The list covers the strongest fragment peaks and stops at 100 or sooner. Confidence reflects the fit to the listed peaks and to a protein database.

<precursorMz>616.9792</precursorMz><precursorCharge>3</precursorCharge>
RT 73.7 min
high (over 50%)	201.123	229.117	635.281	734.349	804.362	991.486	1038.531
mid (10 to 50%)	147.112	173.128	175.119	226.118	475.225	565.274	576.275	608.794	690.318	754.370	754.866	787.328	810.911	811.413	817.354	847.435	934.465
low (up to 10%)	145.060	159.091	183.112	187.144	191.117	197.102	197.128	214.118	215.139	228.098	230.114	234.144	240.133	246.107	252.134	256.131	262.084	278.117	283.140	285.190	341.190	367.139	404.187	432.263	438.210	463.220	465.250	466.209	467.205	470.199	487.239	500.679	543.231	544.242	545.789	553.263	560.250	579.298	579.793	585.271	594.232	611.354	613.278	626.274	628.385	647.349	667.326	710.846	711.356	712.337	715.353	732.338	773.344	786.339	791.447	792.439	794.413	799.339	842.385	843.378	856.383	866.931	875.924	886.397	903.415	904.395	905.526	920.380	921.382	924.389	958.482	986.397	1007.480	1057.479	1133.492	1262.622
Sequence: VEISSASHPFFTGK(cm)QR 70%
Ion assignments:
175.119,y1
201.123,a2
228.098,int(SSA-H2O)
229.117,b2
246.107,int(SSA)
579.298,y9-H2O++
579.793,y9-NH3++
647.349,y5
667.326,y11++
710.846,y12++
754.370,y13++
754.866,y13++ 13C
794.413,y6
810.911,y14++
811.413,y14++ 13C
866.931,y15-NH3++
1038.531,y8
1262.622,y10

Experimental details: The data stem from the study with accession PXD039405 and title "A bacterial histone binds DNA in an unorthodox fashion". Sample details: organism: Bdellovibrio bacteriovorus; material: cells; extract: whole cell extract; method: Q Exactive, HCD, 120 min gradient. The enzyme used for digestion was trypsin. Acquired with HCD fragmentation.